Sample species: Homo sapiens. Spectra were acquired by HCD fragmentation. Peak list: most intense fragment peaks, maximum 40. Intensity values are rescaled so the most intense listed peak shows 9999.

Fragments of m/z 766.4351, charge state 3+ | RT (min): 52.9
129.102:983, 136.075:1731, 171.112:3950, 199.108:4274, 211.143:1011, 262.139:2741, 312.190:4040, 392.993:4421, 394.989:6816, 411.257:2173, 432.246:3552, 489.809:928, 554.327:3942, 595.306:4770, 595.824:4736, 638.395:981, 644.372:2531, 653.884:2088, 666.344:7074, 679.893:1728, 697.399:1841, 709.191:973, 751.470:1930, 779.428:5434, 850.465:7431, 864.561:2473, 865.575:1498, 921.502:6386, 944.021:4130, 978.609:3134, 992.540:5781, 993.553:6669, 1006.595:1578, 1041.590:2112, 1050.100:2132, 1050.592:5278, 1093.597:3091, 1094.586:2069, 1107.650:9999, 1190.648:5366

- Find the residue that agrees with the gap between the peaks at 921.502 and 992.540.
  The observed gap, 71.038, agrees with the residue mass of alanine (A), 71.037.

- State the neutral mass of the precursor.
  The m/z less the proton mass (1.00728), all multiplied by 3, is 2296.283 Da.

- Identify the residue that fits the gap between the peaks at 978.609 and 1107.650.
  The spacing comes out at 129.041. That corresponds to glutamate (E), residue mass 129.043.

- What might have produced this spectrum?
  (+42.01)-LNVLRIINEPTAAAIAYGLDK, very high, 99%

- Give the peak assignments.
  y1-H2O	129.102
imm Y	136.075
internal GL	171.112
internal PT	199.108
y2	262.139
y4	432.246
b8++	489.809
b9++	554.327
y5	595.306
y12++	595.824
b5	638.395
b11-H2O++	644.372
y6	666.344
b12-H2O++	679.893
b6	751.470
y7	779.428
y8	850.465
b7	864.561
y9	921.502
b8	978.609
y10	992.540
y11	1093.597
b9	1107.650
y12	1190.648

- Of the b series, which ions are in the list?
  b5, b6, b7, b8 and b9.